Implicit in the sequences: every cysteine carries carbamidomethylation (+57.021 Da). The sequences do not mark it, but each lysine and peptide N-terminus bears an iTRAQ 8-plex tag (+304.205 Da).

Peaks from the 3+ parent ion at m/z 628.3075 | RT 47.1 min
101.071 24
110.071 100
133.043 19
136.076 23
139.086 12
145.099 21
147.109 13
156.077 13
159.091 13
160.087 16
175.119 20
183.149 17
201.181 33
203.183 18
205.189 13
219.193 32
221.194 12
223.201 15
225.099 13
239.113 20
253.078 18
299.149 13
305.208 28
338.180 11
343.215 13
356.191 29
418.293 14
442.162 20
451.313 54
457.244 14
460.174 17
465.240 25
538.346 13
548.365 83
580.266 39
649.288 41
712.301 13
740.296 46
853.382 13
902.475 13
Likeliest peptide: CDCLQGFQLTHSL
Reliability: 99%
Chemical formula: C73[13C]7H127N22[15N]O25S2
Calculated monoisotopic mass: 1881.9020 Da
Mass error: -0.7 ppm
Matched intensity: 36%
Bond coverage: 7 of 12
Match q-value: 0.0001
Cleavage: one end was not made by the enzyme
Stretches of unproven order: G6-L9, H11-L13
Annotated peaks:
101.071 → immonium Q
110.071 → immonium H
133.043 → immonium C(cam)
338.180 → y3-H2O
356.191 → y3
457.244 → y4
465.240 → b1
580.266 → b2
712.301 → a3
740.296 → b3
853.382 → b4
902.475 → y8

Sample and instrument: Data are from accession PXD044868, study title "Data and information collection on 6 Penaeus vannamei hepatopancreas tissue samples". The sample originates from Penaeus vannamei. Conditions of this sample: material: hepatopancreas; treatment: white spot syndrome virus infection; time: 12 h post infection. Digest: trypsin. Instrument of acquisition: Q Exactive HF.